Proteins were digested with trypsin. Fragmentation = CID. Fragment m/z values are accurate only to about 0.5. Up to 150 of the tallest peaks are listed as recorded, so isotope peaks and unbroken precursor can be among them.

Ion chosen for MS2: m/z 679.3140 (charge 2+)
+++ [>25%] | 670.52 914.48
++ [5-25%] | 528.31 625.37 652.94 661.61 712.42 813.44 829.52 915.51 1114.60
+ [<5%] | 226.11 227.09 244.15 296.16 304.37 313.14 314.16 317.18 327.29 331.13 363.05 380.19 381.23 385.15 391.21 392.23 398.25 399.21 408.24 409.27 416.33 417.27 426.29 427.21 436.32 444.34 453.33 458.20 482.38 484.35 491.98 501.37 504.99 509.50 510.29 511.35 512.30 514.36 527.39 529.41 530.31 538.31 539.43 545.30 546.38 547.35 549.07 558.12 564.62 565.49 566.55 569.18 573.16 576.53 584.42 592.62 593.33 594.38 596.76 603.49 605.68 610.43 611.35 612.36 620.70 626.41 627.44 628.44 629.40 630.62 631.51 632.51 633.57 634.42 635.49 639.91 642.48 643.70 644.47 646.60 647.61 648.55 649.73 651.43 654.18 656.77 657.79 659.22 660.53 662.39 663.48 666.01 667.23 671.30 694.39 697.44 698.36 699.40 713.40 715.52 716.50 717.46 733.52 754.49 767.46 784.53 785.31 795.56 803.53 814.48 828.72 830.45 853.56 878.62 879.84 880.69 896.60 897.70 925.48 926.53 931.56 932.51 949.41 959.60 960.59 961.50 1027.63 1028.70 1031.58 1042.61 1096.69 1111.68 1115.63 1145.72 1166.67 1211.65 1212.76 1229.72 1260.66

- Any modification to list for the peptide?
  Modifications to report: none.

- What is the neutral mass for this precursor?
  From (m/z − 1.00728) × 2 we get 1356.613 Da.

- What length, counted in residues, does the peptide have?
  12 residues in total.

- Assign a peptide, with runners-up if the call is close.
  QDSITTSSFSER
How sure: 0.99

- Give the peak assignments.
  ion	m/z
y3	391.21
y3 isotope	392.23
y7-H2O²⁺	398.25
b4-H2O	426.29
b4	444.34
b5-NH3	528.31
y4	538.31
y4 isotope	539.43
y5	625.37
y5 isotope	626.41
precursor-H2O²⁺	670.52
y6	712.42
y6 isotope	713.40
y7	813.44
y7 isotope	814.48
y8	914.48
y8 isotope	915.51
y9	1027.63
y9 isotope	1028.70
y10	1114.60
y10 isotope	1115.63

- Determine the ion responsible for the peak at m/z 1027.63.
  m/z 1027.63 corresponds to y9, i.e. the last 9 residues (ITTSSFSER), charge 1+.

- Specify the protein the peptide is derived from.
  Exopolysaccharide biosynthesis protein EpsI, predicted pyruvyl transferase (SAMN02745229_03771, A0A1M6ERG2, Butyrivibrio fibrisolvens), residues 211 to 222.